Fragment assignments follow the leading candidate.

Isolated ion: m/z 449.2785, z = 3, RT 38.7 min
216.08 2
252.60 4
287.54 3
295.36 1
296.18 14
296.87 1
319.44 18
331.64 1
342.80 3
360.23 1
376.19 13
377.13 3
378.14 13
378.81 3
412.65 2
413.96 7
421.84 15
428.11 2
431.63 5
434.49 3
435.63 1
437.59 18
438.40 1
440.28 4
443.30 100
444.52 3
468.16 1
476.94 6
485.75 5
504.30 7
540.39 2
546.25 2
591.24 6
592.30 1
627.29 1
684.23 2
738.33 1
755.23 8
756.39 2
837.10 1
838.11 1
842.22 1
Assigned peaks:
376.19  y1+ +K(tmt)
504.30  y2+ +Q
252.60  y2++
591.24  y3+ +S
296.18  y3++
684.23  b5+
342.80  b5++
755.23  b6+ +A
378.14  b6++
421.84  b7++ +S
485.75  b8++ +Q
412.65  b7-H2O++
443.30  parent-H2O+++
377.13  y1+ iso1
592.30  y3+ iso1
756.39  b6+ iso1
Ranking:
  (tmt)-GLLNGASQK(tmt): 99%
Calculated monoisotopic mass: 1344.8131 Da
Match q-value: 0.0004
Protein's organism: Mus musculus
Measured neutral mass: 1344.814 Da

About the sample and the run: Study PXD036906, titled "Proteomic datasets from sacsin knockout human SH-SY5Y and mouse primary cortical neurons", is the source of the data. Species sampled: Mus musculus. The sample was digested using trypsin. The spectra were recorded with CID fragmentation. Low-resolution MS/MS; allow 0.5 m/z on fragment masses.